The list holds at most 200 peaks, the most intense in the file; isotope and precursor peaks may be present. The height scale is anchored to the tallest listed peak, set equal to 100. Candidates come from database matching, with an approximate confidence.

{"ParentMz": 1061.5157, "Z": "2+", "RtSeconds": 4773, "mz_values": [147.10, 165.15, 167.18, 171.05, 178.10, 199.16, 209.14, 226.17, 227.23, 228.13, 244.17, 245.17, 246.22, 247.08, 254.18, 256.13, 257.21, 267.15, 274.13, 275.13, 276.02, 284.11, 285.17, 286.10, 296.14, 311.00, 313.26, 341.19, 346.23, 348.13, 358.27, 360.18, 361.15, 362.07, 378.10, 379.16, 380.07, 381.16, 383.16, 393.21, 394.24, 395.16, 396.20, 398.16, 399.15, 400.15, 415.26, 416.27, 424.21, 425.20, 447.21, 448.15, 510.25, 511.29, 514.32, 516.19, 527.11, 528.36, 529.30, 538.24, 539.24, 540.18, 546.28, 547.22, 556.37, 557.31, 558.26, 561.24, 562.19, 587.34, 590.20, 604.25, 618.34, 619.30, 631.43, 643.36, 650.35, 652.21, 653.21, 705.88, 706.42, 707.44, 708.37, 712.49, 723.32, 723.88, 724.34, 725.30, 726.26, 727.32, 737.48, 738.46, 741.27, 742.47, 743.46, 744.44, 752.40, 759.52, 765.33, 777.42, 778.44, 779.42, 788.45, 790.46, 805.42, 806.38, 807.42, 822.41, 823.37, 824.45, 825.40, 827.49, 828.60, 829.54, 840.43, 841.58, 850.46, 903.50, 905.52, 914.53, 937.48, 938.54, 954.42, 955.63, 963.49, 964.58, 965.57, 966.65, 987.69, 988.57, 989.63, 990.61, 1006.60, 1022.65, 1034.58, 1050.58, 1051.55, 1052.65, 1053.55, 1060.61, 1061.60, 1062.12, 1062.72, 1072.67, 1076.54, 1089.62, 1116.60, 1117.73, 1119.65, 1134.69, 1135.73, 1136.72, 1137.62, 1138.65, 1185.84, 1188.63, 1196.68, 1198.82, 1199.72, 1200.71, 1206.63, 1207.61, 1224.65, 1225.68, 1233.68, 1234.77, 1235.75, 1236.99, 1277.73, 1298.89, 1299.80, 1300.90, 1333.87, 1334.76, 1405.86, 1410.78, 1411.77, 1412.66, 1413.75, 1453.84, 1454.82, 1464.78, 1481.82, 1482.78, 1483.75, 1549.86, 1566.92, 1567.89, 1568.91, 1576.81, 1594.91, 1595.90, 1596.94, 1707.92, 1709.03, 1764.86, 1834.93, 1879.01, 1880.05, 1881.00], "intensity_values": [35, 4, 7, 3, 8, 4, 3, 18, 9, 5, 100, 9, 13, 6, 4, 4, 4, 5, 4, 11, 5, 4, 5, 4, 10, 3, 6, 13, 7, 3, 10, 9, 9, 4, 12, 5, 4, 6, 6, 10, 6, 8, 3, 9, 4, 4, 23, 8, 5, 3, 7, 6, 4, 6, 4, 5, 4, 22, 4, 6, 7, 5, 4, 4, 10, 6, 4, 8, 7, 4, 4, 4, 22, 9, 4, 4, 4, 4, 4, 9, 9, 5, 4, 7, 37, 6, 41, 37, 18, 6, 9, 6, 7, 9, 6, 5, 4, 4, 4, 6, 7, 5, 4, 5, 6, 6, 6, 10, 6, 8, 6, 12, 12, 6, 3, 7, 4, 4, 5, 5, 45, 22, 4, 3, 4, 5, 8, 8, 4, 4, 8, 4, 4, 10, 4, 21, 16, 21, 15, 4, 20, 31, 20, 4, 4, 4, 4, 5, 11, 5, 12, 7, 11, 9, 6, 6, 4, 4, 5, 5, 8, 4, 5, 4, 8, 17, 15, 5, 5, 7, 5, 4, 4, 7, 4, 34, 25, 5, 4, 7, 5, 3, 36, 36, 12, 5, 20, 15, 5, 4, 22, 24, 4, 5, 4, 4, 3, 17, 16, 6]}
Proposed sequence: FFEH(cam)FGDLSSADAILGNPK
Reliability: 45%
Close rivals: FFE(cam)HFGDLSSADAILGNPK [15%]; (cam)-FFEHFGDLSSADAILGNPK [10%]; something else [30%]
The peaks do not settle the modification site.
Matched peaks, assuming the first: 147.10 -> y_1 | 226.17 -> y_2-H2O | 244.17 -> y_2 | 267.15 -> a_2 | 341.19 -> y_3-NH3 | 358.27 -> y_3 | 415.26 -> y_4 | 416.27 -> y_4 isotope | 424.21 -> b_3 | 528.36 -> y_5 | 529.30 -> y_5 isotope | 618.34 -> b_4 | 619.30 -> b_4 isotope | 705.88 -> b_12 2+ | 712.49 -> y_7 | 737.48 -> a_5 | 765.33 -> b_5 | 822.41 -> b_6 | 823.37 -> b_6 isotope | 827.49 -> y_8 | 937.48 -> b_7 | 938.54 -> b_7 isotope | 1022.65 -> a_8 | 1050.58 -> b_8 | 1051.55 -> b_8 isotope | 1052.65 -> prec-H2O 2+ | 1072.67 -> y_11 | 1119.65 -> b_9-H2O | 1137.62 -> b_9 | 1138.65 -> b_9 isotope | 1185.84 -> y_12 | 1206.63 -> b_10-H2O | 1207.61 -> b_10-H2O isotope | 1224.65 -> b_10 | 1225.68 -> b_10 isotope | 1277.73 -> b_11-H2O | 1410.78 -> b_12 | 1411.77 -> b_12 isotope | 1481.82 -> b_13 | 1482.78 -> b_13 isotope | 1576.81 -> b_14-H2O | 1594.91 -> b_14 | 1595.90 -> b_14 isotope | 1707.92 -> b_15 | 1709.03 -> b_15 isotope | 1764.86 -> b_16 | 1879.01 -> b_17 | 1880.05 -> b_17 isotope

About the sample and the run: Peptides were generated by digestion with trypsin. MS2 fragmentation method: HCD. The fragment scans are low resolution (about ±0.5 m/z).